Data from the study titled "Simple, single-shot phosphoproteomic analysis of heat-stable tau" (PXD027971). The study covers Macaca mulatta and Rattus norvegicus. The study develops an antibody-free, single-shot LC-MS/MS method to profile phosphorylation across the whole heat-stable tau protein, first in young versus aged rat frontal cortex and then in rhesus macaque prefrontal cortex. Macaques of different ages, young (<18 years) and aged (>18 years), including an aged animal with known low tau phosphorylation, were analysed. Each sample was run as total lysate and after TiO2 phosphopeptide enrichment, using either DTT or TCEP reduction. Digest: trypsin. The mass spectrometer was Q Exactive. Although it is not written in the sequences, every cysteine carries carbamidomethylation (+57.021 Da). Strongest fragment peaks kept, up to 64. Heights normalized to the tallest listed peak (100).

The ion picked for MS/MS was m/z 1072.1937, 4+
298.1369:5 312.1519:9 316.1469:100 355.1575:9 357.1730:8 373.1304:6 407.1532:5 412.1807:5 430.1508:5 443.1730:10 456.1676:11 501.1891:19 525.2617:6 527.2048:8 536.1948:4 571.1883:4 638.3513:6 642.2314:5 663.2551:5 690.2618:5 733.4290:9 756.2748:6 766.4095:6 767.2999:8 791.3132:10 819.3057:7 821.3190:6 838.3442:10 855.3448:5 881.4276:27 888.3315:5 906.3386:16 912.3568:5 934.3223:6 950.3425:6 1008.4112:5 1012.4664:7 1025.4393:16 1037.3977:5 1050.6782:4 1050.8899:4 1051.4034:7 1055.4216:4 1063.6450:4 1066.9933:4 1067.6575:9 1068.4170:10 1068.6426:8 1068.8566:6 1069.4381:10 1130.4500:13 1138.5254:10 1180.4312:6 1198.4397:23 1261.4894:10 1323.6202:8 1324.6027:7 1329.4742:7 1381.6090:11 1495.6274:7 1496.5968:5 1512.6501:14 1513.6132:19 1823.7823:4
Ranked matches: {"NEEGAPQEGILQDMPVDPDNEAYEMPSEEGYQDYEPEA": "90%"}
Modified residues: none
Calculated monoisotopic mass: 4284.7423 Da
Share of listed intensity explained: 49%
Bond coverage: 12 of 37
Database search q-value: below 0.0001
Species: Macaca mulatta
Neutral mass: 4284.746 Da
Order not fixed by the main ion series: N1-E3, P6-E8, Q12-D13, P15-D17, P18-S27, E28-E35, P36-A38
Annotated peaks:
298.1369 5 y3-H2O
312.1519 9 int. PVD
316.1469 100 y3
355.1575 9 int. PQE
357.1730 8 int. LQD
373.1304 6 b3
407.1532 5 int. YQD
412.1807 5 int. PQEG
430.1508 5 b4
443.1730 10 int. PSEE
456.1676 11 int. PDNE
501.1891 19 b5
525.2617 6 int. PQEGI
527.2048 8 int. PDNEA
536.1948 4 int. QDYE
571.1883 4 unassigned
638.3513 6 unassigned
642.2314 5 unassigned
663.2551 5 int. PSEEGY
690.2618 5 int. PDNEAY
733.4290 9 unassigned
756.2748 6 unassigned
766.4095 6 unassigned
767.2999 8 unassigned
791.3132 10 unassigned
819.3057 7 unassigned
821.3190 6 unassigned
838.3442 10 unassigned
855.3448 5 b8
881.4276 27 unassigned
888.3315 5 unassigned
906.3386 16 unassigned
912.3568 5 b9
934.3223 6 unassigned
950.3425 6 unassigned
1008.4112 5 b10-NH3
1012.4664 7 unassigned
1025.4393 16 b10
1037.3977 5 unassigned
1050.6782 4 unassigned
1050.8899 4 unassigned
1051.4034 7 unassigned
1055.4216 4 unassigned
1063.6450 4 unassigned
1066.9933 4 unassigned
1067.6575 9 unassigned
1068.4170 10 unassigned
1068.6426 8 unassigned
1068.8566 6 unassigned
1069.4381 10 unassigned
1130.4500 13 unassigned
1138.5254 10 b11
1180.4312 6 unassigned
1198.4397 23 unassigned
1261.4894 10 unassigned
1323.6202 8 unassigned
1324.6027 7 unassigned
1329.4742 7 y11
1381.6090 11 b13
1495.6274 7 b14-NH3
1496.5968 5 unassigned
1512.6501 14 b14
1513.6132 19 unassigned
1823.7823 4 b17